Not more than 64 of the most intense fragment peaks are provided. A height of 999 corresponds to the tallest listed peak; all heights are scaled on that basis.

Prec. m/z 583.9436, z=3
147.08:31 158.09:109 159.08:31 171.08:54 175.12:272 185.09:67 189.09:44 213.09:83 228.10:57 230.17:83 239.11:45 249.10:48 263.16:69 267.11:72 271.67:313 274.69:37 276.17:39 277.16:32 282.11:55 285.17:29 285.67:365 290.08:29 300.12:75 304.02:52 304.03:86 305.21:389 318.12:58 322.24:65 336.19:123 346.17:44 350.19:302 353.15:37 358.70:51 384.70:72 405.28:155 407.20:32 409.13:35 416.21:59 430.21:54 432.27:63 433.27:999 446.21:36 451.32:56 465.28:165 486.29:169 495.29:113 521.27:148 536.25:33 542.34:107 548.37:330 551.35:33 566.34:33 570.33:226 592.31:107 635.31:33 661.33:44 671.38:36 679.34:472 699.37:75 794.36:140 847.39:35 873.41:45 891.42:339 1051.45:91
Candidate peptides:
1) [TMTpro]-QHEC[Carbamidomethyl]PDSAGTSTR	near certain, 99%
Chemical formula: C63[13C]7H113N21[15N]2O27S | Error: +1.0 ppm | Matched intensity: 69% | Cleavages seen: 10 of 12 | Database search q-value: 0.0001 | Source protein: Solute carrier family 23 member 1 (Slc23a1, Q9WTW7) | Protein's organism: Rattus norvegicus | Measured neutral mass: 1748.809 Da | Order not shown by the fragments: G9-S11
Marked peaks: 433.27 = b1, 679.34 = y7, 305.21 = cleaved tag, 285.67 = b2^2, 891.42 = y9, 350.19 = b3^2, 175.12 = y1, 570.33 = b2, 405.28 = a1, 521.27 = y5, 794.36 = y8, 158.09 = y1-17, 542.34 = a2, 592.31 = y6, 1051.45 = y10, 213.09 = int. PD, 300.12 = int. PDS, 699.37 = b3, 267.11 = int. HE, 185.09 = int. PD-28, 282.11 = int. PDS-18, 171.08 = int. TS-18, 430.21 = b4^2, 249.10 = int. HE-18, 239.11 = int. HE-28, 873.41 = y9-18, 346.17 = y3-17, 189.09 = int. TS, 661.33 = y7-18, 276.17 = y2, 446.21 = y9^2, 671.38 = a3, 536.25 = b6^2, 277.16 = b2-17^2, 159.08 = int. SA, 290.08 = int. EC[Carbamidomethyl]

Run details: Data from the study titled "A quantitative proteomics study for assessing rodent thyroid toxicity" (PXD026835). Species sampled: Rattus norvegicus. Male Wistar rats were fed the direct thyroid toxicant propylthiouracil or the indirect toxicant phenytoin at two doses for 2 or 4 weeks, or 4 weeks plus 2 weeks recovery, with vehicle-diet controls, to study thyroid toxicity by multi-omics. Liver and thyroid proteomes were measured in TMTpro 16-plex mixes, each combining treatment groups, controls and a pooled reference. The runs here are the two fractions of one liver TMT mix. Digestion was done with trypsin. MS2 spectra: HCD, acquired on Q Exactive HF.